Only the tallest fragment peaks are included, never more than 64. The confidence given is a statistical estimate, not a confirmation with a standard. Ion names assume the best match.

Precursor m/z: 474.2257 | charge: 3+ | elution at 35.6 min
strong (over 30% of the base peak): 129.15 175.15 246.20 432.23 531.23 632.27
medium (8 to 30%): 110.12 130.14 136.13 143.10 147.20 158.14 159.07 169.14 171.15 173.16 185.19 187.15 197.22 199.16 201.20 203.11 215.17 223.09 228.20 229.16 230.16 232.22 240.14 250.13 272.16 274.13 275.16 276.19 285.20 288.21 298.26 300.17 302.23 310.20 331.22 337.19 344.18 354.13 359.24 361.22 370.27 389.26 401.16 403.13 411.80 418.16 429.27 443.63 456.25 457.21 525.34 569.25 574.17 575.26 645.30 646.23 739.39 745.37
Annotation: y1 175.15 | y2 232.22 | y3 331.22 | y4 432.23 | y5 569.25 | y8++ 443.63 | y9++ 525.34 | y11++ 646.23 | b3-H2O 354.13 | a3 344.18 | y7++ or b6++ 370.27 | y7 or b6 739.39 | imm(H) 110.12 | imm(Y) 136.13
Best hit: EQNYM[+15.9949]GLHTVGR (0.99)
Mods: oxidation on M5; Calculated mass: 1419.6565 Da; Precursor error: -0.9 ppm; Intensity explained: 24%; Bond coverage: 8 of 11; Measured neutral mass: 1419.655 Da; Order not fixed by the main ion series: Q2-N3, M5-L7

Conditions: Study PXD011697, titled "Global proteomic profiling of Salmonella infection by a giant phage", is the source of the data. Source organism: Salmonella phage SPN3US. Recorded for this sample: material: cells; medium: M9CA medium with glucose. The peptides come from proteins digested with trypsin. What were the spectra measured on? Orbitrap Fusion Lumos. Low-resolution MS/MS; allow 0.5 m/z on fragment masses.